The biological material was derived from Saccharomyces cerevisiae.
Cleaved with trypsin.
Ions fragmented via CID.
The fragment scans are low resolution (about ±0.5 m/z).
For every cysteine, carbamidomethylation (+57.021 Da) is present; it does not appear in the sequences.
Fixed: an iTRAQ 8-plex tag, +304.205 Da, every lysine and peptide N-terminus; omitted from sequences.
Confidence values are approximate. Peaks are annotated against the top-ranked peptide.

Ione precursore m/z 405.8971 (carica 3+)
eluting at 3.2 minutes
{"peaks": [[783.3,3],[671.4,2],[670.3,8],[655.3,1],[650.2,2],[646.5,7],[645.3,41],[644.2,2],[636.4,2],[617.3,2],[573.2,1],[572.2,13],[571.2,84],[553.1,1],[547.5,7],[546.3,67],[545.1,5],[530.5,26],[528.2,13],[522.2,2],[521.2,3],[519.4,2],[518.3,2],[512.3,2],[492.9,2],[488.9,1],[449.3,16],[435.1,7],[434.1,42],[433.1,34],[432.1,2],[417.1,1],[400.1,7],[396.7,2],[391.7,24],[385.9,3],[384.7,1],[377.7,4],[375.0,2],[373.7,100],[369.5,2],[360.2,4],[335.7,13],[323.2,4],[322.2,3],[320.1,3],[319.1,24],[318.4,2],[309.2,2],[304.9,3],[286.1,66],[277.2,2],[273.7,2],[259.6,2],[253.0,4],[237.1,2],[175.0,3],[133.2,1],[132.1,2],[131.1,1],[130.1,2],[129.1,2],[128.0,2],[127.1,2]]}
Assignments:
mz,ion
175.0,y1 +R
319.1,y3 +SG
434.1,y4 +D
571.2,y5 +H
286.1,y5^2
670.3,y6 +V
335.7,y6^2
783.3,y7 +I
433.1,b1 +Q
546.3,b2 +I
645.3,b3 +V
391.7,b4^2 +H
449.3,b5^2 +D
492.9,b6^2 +S
521.2,b7^2 +G
528.2,b2-H2O
518.3,a2
435.1,y4 M+1
547.5,b2 M+1
572.2,y5 M+1
646.5,b3 M+1
671.4,y6 M+1
Best candidate: QIVHDSGR
Estimated confidence: 99%
PTMs: only the fixed ones | Calculated monoisotopic mass: 1214.6674 Da | Intensity explained: 69% | Bonds covered: 7 of 7 | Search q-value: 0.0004 | Protein: Large ribosomal subunit protein uL2B (RPL2B, P0CX46) | Protein positions: 47-54 | Protein's organism: Saccharomyces cerevisiae | Observed mass: 1214.669 Da | Stretches of unproven order: none